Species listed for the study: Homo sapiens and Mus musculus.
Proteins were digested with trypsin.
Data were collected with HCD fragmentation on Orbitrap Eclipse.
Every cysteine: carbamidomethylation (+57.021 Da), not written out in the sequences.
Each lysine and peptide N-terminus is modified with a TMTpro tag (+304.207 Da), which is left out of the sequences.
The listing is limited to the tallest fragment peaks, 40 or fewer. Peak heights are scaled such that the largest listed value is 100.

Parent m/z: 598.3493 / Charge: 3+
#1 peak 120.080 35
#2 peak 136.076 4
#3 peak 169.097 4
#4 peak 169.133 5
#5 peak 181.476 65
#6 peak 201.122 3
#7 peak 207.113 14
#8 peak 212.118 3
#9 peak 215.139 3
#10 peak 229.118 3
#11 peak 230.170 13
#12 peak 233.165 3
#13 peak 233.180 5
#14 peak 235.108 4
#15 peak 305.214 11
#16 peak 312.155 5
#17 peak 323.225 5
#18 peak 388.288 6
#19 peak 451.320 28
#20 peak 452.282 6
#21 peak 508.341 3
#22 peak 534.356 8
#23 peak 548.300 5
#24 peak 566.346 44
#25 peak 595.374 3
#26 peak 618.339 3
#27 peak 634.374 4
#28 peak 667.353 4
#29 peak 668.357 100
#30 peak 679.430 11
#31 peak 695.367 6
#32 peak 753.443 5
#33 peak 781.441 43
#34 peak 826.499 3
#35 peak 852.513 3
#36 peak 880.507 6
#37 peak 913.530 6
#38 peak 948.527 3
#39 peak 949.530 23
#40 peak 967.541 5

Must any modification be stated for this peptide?
No modification to report.

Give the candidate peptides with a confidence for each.
1. FTDIVSFLDK 0.99

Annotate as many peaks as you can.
[(451.32, "y1+"), (566.35, "y2+"), (679.43, "y3+"), (826.50, "y4+"), (913.53, "y5+"), (452.28, "b1+"), (668.36, "b3+"), (781.44, "b4+"), (880.51, "b5+"), (967.54, "b6+"), (949.53, "b6-H2O+"), (753.44, "a4+"), (852.51, "a5+"), (201.12, "internal-DI-CO"), (207.11, "internal-SF-CO"), (229.12, "internal-DI"), (235.11, "internal-SF"), (120.08, "immonium F"), (305.21, "intact tag")]